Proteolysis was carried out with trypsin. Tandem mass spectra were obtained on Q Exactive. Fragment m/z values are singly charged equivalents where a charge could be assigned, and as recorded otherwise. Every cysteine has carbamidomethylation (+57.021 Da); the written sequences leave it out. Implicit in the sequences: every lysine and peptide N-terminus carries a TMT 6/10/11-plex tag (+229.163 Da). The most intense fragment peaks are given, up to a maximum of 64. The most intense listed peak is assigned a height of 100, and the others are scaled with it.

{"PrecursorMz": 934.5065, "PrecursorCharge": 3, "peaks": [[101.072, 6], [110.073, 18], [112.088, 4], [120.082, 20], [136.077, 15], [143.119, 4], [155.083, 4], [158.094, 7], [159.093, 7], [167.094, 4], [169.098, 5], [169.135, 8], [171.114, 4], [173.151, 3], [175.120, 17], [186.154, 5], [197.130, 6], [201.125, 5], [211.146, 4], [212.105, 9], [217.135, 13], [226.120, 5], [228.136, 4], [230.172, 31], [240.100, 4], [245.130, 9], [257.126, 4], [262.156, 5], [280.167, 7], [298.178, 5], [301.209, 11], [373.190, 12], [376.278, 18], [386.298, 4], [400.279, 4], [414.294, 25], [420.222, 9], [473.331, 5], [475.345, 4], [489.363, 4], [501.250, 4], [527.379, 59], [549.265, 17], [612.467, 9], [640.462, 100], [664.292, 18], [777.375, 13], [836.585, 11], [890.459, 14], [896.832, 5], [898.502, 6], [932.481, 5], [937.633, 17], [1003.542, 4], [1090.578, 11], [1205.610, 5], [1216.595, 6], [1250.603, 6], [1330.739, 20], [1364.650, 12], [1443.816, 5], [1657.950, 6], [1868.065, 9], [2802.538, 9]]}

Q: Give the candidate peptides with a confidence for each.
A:
#1 ALLIPVTPFQQNCSLLIDESTGR, 0.99

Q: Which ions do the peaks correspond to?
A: 640.46 b4; 527.38 b3; 230.17 whole tag; 414.29 b2; 120.08 immonium F; 664.29 y6; 175.12 y1; 937.63 b7; 549.27 y5; 890.46 y8; 777.38 y7; 217.14 internal-PF-CO; 373.19 internal-PFQ; 1364.65 y12; 301.21 b1; 836.59 b6; 1090.58 y10; 245.13 internal-PF; 612.47 a4; 420.22 y4; 169.14 internal-PV-CO; 280.17 internal-PVT-H2O; 158.09 y1-NH3; 197.13 internal-PV; 1250.60 y11; 101.07 immonium Q; 298.18 internal-PVT; 201.13 internal-VT; 501.25 internal-PFQQ; 386.30 a2; 1003.54 y9; 211.15 internal-IP; 257.13 internal-QQ; 112.09 immonium R-NH3

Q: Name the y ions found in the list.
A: y1, y4, y5, y6, y7, y8, y9, y10, y11 and y12.

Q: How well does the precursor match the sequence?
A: The theoretical value, m/z 934.5071, yields a relative error of -0.7 ppm.